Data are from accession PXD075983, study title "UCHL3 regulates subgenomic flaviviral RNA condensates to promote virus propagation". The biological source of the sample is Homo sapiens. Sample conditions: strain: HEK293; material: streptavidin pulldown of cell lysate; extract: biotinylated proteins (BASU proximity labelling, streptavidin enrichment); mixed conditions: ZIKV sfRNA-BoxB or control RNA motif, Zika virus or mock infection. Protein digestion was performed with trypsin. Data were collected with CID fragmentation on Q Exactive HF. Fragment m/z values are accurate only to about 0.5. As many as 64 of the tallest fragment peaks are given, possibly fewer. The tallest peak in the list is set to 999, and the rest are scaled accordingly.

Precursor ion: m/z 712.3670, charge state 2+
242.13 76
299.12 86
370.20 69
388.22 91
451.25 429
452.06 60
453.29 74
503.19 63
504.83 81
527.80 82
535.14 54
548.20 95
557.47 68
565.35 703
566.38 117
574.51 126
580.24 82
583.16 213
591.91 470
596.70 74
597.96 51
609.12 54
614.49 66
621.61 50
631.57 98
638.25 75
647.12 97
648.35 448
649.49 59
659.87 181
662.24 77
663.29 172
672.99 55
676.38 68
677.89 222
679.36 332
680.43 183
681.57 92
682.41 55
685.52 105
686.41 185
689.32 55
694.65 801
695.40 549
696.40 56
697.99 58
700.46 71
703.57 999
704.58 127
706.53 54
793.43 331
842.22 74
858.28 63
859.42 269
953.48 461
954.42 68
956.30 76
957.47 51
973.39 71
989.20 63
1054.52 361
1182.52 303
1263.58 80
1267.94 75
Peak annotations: 451.25 y1, 565.35 y2, 679.36 y3, 793.43 y4, 953.48 y5, 1054.52 y6, 527.80 y6^2, 1182.52 y8, 591.91 y8^2, 242.13 b2, 299.12 b3, 370.20 b4, 859.42 b8, 973.39 b9, 453.29 b5-18, 956.30 b9-17, 703.57 parent-18^2, 452.06 y1+i, 566.38 y2+i, 680.43 y3+i, 954.42 y5+i, 957.47 b9-17+i
Possible peptides:
* LQGATC[Carbamidomethyl]NNNK[TMTpro], confident, 99%
Chemical formula: C51[13C]7H99N17[15N]2O20S | Theoretical neutral mass: 1422.7210 Da | Precursor mass error: -1.1 ppm | Matched intensity: 52% | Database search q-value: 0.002 | Protein match: Cytoplasmic dynein 1 heavy chain 1 (DYNC1H1, Q14204) | Organism: Homo sapiens | Neutral mass: 1422.719 Da | Order not fixed by the main ion series: L1-Q2